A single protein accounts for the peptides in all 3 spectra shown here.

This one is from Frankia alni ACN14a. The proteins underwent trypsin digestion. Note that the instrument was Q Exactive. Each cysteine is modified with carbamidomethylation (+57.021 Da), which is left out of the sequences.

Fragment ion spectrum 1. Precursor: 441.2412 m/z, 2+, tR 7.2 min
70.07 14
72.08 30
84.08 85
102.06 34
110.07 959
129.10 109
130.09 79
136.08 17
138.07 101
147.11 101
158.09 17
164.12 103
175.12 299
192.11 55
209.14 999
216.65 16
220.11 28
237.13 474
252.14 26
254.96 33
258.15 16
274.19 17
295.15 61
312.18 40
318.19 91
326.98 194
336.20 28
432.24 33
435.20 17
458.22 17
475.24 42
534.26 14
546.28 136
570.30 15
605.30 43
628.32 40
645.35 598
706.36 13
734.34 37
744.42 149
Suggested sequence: HVVAYHR, 99%
Marked peaks: 175.12: y1, 312.18: y2, 475.24: y3, 546.28: y4, 645.35: y5, 744.42: y6, 237.13: b2, 336.20: b3, 570.30: b5, 158.09: y1-NH3, 295.15: y2-NH3, 458.22: y3-NH3, 628.32: y5-NH3, 318.19: b3-H2O, 209.14: a2, 432.24: precursor-H2O++, 72.08: immonium V, 110.07: immonium H, 136.08: immonium Y

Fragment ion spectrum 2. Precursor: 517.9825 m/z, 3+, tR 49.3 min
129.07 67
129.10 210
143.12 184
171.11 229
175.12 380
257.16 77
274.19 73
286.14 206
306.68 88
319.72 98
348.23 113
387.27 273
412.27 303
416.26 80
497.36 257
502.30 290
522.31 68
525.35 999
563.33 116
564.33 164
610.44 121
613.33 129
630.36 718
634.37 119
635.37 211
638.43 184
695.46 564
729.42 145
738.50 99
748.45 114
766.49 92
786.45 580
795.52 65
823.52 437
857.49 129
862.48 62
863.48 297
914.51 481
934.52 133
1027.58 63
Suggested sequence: RAALILGAGVQDLVR, 99%
Marked peaks: 175.12: y1, 274.19: y2, 387.27: y3, 502.30: y4, 630.36: y5, 729.42: y6, 786.45: y7, 857.49: y8, 914.51: y9, 412.27: b4, 525.35: b5, 638.43: b6, 319.72: b6++, 695.46: b7, 348.23: b7++, 766.49: b8, 823.52: b9, 257.16: y2-NH3, 613.33: y5-NH3, 306.68: y5-H2O++, 497.36: a5, 610.44: a6, 738.50: a8, 795.52: a9, 129.07: int GA
Apparently also in the isolation window: VADLAFGLAR, charge 2, m/z 516.79; its peaks: 171.11: b2, 286.14: b3, 416.26: y4, 563.33: y5, 634.37: y6, 862.48: y8

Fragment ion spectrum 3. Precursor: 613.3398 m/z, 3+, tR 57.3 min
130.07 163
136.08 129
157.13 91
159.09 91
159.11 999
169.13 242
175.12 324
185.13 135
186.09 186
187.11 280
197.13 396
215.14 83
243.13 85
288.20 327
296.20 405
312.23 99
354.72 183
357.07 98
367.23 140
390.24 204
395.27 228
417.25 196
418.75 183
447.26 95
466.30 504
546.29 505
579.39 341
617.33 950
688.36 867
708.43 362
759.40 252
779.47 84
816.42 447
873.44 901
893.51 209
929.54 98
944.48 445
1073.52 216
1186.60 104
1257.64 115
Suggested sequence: SVPVVVALEAGGAAAEELR, 99%
Marked peaks: 175.12: y1, 288.20: y2, 417.25: y3, 546.29: y4, 617.33: y5, 688.36: y6, 759.40: y7, 816.42: y8, 873.44: y9, 944.48: y10, 1073.52: y11, 1186.60: y12, 1257.64: y13, 187.11: b2, 159.11: a2, 157.13: int AL-CO, 169.13: int VP-CO, 185.13: int AL, 186.09: int AGG, 197.13: int VP, 215.14: int LE-CO, 243.13: int LE, 296.20: int VPV, 395.27: int VPVV, 466.30: int PVVVA, 579.39: int PVVVAL

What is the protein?
Geranylgeranyl pyrophosphate synthetase (GGPP synthetase) (GGPPSASE) (Geranylgeranyl diphosphate synthase) (fppS, Q0RQT4).

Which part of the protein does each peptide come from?
HVVAYHR (33-39), RAALILGAGVQDLVR (143-157), SVPVVVALEAGGAAAEELR (250-268).

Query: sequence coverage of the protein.
Sequence coverage is 12% (41 of 338 residues).